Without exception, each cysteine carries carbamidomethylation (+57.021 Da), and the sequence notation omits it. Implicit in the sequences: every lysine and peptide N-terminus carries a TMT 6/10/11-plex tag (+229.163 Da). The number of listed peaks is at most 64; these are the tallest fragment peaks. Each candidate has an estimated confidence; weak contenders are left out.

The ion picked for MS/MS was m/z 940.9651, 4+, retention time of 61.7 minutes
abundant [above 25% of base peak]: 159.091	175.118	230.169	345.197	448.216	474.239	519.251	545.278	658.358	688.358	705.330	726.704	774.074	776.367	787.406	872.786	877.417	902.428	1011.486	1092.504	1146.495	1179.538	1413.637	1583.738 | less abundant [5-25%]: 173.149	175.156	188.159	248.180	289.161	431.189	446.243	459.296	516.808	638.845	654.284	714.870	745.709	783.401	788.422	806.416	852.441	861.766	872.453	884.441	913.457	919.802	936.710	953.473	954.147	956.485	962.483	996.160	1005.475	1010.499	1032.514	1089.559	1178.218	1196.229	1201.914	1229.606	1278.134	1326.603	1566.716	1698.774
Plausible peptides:
1) DEALEDEDSKKDDGISFSSQTAWAGSER, 0.99
Matched intensity: 72% | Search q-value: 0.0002 | Organism: Mus musculus | Neutral mass: 3759.831 Da | Residues the ladder does not order: E7-D8, S9-D12, G25-E27
Peaks accounted for:
immonium W 159.091
y(1) 175.118
intact tag 230.169
b(1) 345.197
y(4)-NH3 431.189
a(2) 446.243
y(4) 448.216
b(2) 474.239
y(5) 519.251
b(3) 545.278
b(4) 658.358
b(12)^3 688.358
y(6) 705.330
b(13)^3 726.704
b(14)^3 745.709
y(7) 776.367
b(15)^3 783.401
b(5) 787.406
y(20)^3 872.453
y(20)^3 13C 872.786
y(8) 877.417
b(6) 902.428
precursor-NH3^4 936.710
y(9) 1005.475
b(13)^2 1089.559
y(10) 1092.504
b(8) 1146.495
y(11) 1179.538
b(27)^3 1196.229
y(12) 1326.603
y(13) 1413.637
y(15)-NH3 1566.716
y(15) 1583.738
y(16) 1698.774

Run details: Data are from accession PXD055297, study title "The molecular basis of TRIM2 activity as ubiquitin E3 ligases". The study's record names Homo sapiens and Mus musculus. Experimental condition: method: TMT isobaric labelling, high pH reversed-phase fractionation, nanoLC-MS/MS DDA; fraction: fraction 7. Digestion protease: trypsin. Fragmentation by HCD.